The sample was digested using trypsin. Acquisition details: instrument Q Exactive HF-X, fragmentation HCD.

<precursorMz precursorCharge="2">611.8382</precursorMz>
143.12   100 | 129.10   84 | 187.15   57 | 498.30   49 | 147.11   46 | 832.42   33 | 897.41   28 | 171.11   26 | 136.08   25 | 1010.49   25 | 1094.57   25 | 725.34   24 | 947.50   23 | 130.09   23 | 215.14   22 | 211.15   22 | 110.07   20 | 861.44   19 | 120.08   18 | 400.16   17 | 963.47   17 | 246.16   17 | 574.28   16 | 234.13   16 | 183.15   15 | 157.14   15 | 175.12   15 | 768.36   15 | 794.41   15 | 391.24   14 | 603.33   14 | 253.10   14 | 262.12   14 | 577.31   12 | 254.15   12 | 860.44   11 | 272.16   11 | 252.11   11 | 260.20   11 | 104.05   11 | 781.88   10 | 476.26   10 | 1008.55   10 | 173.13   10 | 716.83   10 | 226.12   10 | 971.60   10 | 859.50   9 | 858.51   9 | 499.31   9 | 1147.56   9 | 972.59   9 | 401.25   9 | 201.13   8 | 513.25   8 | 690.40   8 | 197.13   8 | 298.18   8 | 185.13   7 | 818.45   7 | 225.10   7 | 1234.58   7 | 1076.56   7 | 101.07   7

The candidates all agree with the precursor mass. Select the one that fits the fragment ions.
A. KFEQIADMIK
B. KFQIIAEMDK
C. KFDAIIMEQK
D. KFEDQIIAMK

Selected: A, KFEQIADMIK. The b and y ion matches total 10 for A, 4 for B, 4 for C and 5 for D.

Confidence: confident
Peak assignments:
101.07: imm Q
104.05: imm M
120.08: imm F
129.10: y1-H2O
130.09: y1-NH3
147.11: y1
260.20: y2
391.24: y3
577.31: y5
603.33: parent-NH3(2+)
690.40: y6
818.45: y7
947.50: y8
963.47: b8
1076.56: b9
1094.57: y9
Probably co-isolated: GITINTSHIEYETEAR (3+, m/z 611.98): b2 171.11, y1 175.12, y2 246.16, b3 272.16, y6 768.36, y7 897.41, y8 1010.49, y9 1147.56, y10 1234.58